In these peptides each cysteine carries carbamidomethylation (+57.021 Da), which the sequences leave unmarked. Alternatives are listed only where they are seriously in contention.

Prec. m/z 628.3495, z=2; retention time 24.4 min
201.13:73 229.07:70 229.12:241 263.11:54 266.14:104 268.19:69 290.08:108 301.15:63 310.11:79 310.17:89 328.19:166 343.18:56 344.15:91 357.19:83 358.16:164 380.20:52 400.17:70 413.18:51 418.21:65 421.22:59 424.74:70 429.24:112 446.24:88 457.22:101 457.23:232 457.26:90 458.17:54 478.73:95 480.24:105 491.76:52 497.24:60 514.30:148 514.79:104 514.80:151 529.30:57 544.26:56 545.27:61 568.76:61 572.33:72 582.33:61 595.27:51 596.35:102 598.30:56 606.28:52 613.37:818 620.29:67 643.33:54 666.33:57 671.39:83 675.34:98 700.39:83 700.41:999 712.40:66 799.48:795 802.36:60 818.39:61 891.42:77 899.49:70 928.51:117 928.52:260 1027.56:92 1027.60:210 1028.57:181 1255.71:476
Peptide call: IDDIVSGH(ox)KKK - toss-up
Neutral mass: 1254.684 Da
Ion assignments: 229.12: b2, 328.19: int(DIV), 344.15: b3, 429.24: a4, 457.23: b4, 514.30: y9++, 514.80: y9++ isotope, 596.35: y5-NH3, 613.37: y5, 643.33: b6, 700.41: y6, 799.48: y7, 1027.60: y9, 1255.71: prec

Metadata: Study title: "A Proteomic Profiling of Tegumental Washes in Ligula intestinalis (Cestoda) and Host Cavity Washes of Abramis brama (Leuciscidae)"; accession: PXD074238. enzyme=trypsin. Data acquired on timsTOF Pro.